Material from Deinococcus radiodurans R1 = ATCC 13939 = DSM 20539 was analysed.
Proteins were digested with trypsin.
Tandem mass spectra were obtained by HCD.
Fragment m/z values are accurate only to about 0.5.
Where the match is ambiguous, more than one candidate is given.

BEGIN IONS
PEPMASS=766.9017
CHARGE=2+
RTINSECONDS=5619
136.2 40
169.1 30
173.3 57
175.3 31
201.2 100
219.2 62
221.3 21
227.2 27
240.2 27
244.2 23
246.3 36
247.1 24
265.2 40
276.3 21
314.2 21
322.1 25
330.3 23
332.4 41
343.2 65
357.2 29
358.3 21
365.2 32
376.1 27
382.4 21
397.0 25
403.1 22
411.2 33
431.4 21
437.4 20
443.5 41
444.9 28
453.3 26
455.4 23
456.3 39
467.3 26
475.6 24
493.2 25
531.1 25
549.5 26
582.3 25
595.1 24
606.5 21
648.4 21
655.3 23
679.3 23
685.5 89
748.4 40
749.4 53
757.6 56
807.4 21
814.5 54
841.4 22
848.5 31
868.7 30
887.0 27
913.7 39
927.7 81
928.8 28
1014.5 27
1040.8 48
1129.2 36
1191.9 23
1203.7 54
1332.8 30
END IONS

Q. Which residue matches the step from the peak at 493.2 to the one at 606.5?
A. A gap of 113.3 fits leucine or isoleucine (L/I), residue mass 113.1.

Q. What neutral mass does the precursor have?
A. 1531.789 Da, where the mass equals 2 times (m/z − 1.00728).

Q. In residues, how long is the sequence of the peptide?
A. Number of residues: 13.

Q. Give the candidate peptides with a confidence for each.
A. SLEYLLENDLPAR
Posterior probability: 99%

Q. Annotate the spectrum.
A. 136.2 -> imm Y; 173.3 -> a2; 175.3 -> y1; 201.2 -> b2; 246.3 -> y2; 330.3 -> b3; 343.2 -> y3; 456.3 -> y4; 493.2 -> b4; 606.5 -> b5; 685.5 -> y6; 757.6 -> prec-H2O 2+; 814.5 -> y7; 848.5 -> b7; 927.7 -> y8; 928.8 -> y8 13C; 1040.8 -> y9; 1203.7 -> y10; 1332.8 -> y11

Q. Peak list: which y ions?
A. y1, y2, y3, y4, y6, y7, y8, y9, y10 and y11.

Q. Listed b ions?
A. b2, b3, b4, b5 and b7.